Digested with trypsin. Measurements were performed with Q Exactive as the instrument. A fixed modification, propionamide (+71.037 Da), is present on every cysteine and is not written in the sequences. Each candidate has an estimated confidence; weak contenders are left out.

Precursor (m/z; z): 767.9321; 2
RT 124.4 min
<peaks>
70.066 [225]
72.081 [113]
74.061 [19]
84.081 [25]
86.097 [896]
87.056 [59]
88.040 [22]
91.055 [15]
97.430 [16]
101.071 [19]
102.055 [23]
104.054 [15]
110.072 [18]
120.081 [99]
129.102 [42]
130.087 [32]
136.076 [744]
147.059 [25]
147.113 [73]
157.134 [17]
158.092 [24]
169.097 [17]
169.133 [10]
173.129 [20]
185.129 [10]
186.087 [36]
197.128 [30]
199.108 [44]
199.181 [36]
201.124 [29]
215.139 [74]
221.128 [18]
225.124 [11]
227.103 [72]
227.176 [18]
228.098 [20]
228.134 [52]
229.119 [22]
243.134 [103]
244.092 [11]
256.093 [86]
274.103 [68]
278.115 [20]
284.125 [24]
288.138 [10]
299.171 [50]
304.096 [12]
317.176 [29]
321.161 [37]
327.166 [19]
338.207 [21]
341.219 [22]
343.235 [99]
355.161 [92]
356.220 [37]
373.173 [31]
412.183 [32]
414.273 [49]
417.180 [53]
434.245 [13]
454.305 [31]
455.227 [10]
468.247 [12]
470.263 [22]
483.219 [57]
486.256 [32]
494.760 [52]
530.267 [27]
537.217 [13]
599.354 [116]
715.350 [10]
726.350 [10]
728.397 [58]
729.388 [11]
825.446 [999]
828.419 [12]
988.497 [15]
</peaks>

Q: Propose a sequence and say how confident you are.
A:
1. ELLLNLIEYLCK | 95%

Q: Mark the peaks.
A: y1 (147.11) | y2 (321.16) | y3 (434.25) | y5 (726.35) | b2 (243.13) | b3 (356.22) | y1-H2O (129.10) | y1-NH3 (130.09) | y7-NH3^2 (468.25) | b2-H2O (225.12) | b3-H2O (338.21) | a1 (102.06) | a2 (215.14) | internal LLN (341.22) | internal LLLN (454.31) | internal NLIE (470.26) | imm K-NH3 (84.08) | imm L/I (86.10) | imm N (87.06) | imm Y (136.08)
Probably co-isolated: DGTVLCELINALYPEGQAPVK (3+), giving b3 (274.10) | y3 (343.24) | b4 (373.17) | y4 (414.27) | b5 (486.26) | y6 (599.35) | y7 (728.40) | y8 (825.45)